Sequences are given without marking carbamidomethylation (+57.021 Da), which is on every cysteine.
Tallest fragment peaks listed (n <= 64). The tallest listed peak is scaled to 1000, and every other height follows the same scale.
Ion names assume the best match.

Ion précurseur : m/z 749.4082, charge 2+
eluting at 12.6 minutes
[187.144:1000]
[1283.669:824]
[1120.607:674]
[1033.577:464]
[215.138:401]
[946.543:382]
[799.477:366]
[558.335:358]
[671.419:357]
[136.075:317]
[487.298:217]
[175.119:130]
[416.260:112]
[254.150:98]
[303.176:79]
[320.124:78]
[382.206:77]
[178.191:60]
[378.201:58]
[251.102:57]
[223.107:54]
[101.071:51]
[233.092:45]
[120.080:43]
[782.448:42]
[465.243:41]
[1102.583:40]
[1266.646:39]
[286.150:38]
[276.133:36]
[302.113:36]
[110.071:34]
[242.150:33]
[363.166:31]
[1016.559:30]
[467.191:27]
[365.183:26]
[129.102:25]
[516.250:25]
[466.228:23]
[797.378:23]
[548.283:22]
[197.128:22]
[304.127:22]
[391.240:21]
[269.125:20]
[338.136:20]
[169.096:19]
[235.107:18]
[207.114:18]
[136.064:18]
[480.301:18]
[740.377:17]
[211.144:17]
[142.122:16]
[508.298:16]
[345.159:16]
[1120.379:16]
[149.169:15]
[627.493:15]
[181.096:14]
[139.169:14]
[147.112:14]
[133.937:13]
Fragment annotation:
175.119: y1
303.176: y2
416.260: y3
487.298: y4
558.335: y5
671.419: y6
799.477: y7
946.543: y8
1033.577: y9
1120.607: y10
1283.669: y11
215.138: b2
378.201: b3
286.150: y2-NH3
782.448: y7-NH3
1016.559: y9-NH3
1266.646: y11-NH3
197.128: b2-H2O
187.144: a2
207.114: SF-CO internal
223.107: YS-CO internal
233.092: YS-H2O internal
235.107: SF internal
242.150: QL internal
251.102: YS internal
276.133: FQ internal
320.124: YSS-H2O internal
338.136: YSS internal
363.166: SFQ internal
101.071: Imm-Q
120.080: Imm-F
136.075: Imm-Y
Proposed peptide: TIYSSFQLAALQR
ID confidence: 99%
Mods: none | Calculated mass: 1496.7987 Da | Precursor error: +2.1 ppm | Explained intensity: 88% | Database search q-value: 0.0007 | Order not shown by the fragments: T1-I2

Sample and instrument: Digestion protease: trypsin. Analysis was carried out on Orbitrap Fusion Lumos.